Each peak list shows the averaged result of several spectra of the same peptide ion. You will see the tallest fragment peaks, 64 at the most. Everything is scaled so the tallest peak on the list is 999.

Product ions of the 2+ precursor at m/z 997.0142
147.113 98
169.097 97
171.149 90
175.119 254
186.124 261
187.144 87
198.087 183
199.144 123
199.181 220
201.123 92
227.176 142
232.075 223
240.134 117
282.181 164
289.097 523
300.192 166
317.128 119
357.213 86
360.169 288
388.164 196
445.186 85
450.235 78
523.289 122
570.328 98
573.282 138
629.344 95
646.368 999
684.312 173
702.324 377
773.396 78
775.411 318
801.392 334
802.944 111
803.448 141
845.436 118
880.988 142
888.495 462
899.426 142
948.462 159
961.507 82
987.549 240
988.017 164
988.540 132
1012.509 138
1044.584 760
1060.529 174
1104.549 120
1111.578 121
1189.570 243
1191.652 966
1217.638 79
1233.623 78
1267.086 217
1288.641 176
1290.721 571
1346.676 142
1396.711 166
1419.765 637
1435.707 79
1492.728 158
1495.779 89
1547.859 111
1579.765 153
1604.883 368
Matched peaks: 175.119: y1; 232.075: b2; 289.097: b3; 317.128: internal-C(+57.02)GV; 357.213: internal-KEV; 360.169: a4; 388.164: b4; 445.186: b5; 523.289: y9^2; 573.282: b6; 684.312: b7-18; 702.324: b7; 773.396: a8; 801.392: b8; 948.462: b9; 988.017: prec-18^2; 988.540: y8; 1104.549: b11; 1217.638: b12; 1346.676: b13
Ranking:
1. AC(+57.02)GVGKEVFGVLEPFN(+0.98)IR | 99%
Mods: carbamidomethylation on C2 and deamidation on N16 | Calculated monoisotopic mass: 1992.0139 Da | Bond coverage: 13 of 17 | Protein: Lysine-sensitive aspartokinase 3 (lysC, P08660) | Taxon: Escherichia coli | Order not fixed by the main ion series: A1-C2, P14-I17

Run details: Sample source (organism): Escherichia coli. Fragmentation technique: HCD.